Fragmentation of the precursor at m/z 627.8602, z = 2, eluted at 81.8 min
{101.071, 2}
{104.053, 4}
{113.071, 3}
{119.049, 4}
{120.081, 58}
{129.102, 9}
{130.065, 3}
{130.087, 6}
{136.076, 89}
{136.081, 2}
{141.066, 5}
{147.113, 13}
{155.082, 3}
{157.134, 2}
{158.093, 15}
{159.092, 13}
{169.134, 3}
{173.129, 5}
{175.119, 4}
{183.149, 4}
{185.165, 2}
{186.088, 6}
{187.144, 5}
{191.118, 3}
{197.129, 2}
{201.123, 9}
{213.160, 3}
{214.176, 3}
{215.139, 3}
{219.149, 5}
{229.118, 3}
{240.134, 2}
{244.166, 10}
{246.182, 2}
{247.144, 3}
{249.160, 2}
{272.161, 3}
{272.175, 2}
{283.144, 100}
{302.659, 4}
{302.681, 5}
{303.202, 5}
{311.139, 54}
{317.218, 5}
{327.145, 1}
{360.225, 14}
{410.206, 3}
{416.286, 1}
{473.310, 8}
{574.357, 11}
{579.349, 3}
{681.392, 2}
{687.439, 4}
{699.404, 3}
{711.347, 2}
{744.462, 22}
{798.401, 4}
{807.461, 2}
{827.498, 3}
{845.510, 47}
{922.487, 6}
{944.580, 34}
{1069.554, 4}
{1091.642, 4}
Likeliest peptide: YFVTGLTIGGVK
Chance of being right: 50%
Alternatives: YFVTGLTLGGVK (50%)
Leucine and isoleucine cannot be told apart here.
Precursor neutral mass: 1253.706 Da
Assigned peaks (top candidate):
y1	147.113
y2	246.182
y3	303.202
y4	360.225
y5	473.310
y6	574.357
y7	687.439
y8	744.462
y9	845.510
y10	944.580
y11	1091.642
b2	311.139
b3	410.206
y1-H2O	129.102
y1-NH3	130.087
y9-H2O	827.498
a2	283.144
int VT-CO	173.129
int LT-CO	187.144
int LT-H2O	197.129
int VT	201.123
int LT	215.139
int FV-CO	219.149
int FV	247.144
int TGL	272.161
Imm-F	120.081
Imm-Y	136.076

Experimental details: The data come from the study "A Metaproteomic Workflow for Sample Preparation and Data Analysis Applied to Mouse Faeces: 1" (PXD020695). Sample conditions: organism: mouse gut metagenome; material: faeces. Protease: trypsin. The spectra come from Q Exactive HF, and fragmentation was by HCD.